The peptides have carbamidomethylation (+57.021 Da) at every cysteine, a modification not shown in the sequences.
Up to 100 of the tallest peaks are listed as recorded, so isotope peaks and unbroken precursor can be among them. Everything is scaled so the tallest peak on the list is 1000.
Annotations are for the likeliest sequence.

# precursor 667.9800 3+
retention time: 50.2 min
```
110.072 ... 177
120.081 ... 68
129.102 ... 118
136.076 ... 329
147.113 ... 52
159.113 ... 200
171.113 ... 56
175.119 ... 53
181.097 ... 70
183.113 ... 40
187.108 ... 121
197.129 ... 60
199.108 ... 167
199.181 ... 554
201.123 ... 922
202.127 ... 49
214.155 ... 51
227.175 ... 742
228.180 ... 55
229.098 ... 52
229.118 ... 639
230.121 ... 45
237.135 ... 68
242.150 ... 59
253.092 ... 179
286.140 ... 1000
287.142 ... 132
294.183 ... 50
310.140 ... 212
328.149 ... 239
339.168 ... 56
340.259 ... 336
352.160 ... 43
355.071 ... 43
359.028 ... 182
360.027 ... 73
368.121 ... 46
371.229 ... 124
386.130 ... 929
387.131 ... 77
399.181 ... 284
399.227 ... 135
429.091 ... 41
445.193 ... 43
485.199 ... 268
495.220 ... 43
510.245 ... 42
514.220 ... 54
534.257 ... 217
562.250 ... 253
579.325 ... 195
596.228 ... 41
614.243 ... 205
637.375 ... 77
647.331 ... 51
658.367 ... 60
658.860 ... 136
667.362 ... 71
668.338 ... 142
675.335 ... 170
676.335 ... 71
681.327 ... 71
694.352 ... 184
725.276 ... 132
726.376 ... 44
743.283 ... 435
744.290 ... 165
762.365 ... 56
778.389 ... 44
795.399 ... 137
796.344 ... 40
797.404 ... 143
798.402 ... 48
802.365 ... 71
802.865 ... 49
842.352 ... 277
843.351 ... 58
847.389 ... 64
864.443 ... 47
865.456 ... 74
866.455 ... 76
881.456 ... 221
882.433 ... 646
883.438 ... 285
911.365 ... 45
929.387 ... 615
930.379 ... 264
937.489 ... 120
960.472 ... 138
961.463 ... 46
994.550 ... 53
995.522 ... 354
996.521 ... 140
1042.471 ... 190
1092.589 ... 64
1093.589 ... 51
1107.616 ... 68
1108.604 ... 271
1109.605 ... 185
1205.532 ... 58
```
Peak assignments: 286.140 -> b(3), 386.130 -> y(3), 201.123 -> a(2), 229.118 -> b(2), 929.387 -> y(8), 743.283 -> y(6), 136.076 -> immonium Y, 842.352 -> y(7), 485.199 -> y(4), 562.250 -> internal PTEAY, 328.149 -> internal PTE, 310.140 -> internal PTE-H2O, 614.243 -> y(5), 159.113 -> internal SV-CO, 1042.471 -> y(9), 253.092 -> internal HD, 110.072 -> immonium H, 675.335 -> internal PTEAYI, 199.108 -> internal PT, 744.290 -> y(6) iso1, 797.404 -> b(8), 960.472 -> b(9), 399.227 -> b(4), 287.142 -> b(3) iso1, 725.276 -> y(6)-H2O, 371.229 -> a(4), 187.108 -> internal SV, 387.131 -> y(3) iso1, 802.365 -> y(14)^2+, 676.335 -> internal PTEAYI iso1, 181.097 -> internal PT-H2O, 237.135 -> internal VH, 843.351 -> y(7) iso1, 1205.532 -> y(10), 171.113 -> internal LG, 202.127 -> a(2) iso1, 802.865 -> y(14)^2+ iso1, 798.402 -> b(8) iso1, 368.121 -> y(3)-H2O, 911.365 -> y(8)-H2O, 230.121 -> b(2) iso1, 495.220 -> internal EEVH, 352.160 -> internal VHD, 445.193 -> internal SVEE, 596.228 -> y(5)-H2O
Top candidate: DLGLPTEAYISVEEVHDD
P(correct): 99%
Other contenders: nothing close
Modified residues: none
Monoisotopic mass: 2000.9215 Da
Precursor error: -1.7 ppm
Matched intensity: 55%
Bond coverage: 11 of 17
From protein: 26S proteasome non-ATPase regulatory subunit 7 (PSMD7, P51665)
Observed mass: 2000.918 Da

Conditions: Species of origin: Homo sapiens. Precursor fragmentation: HCD.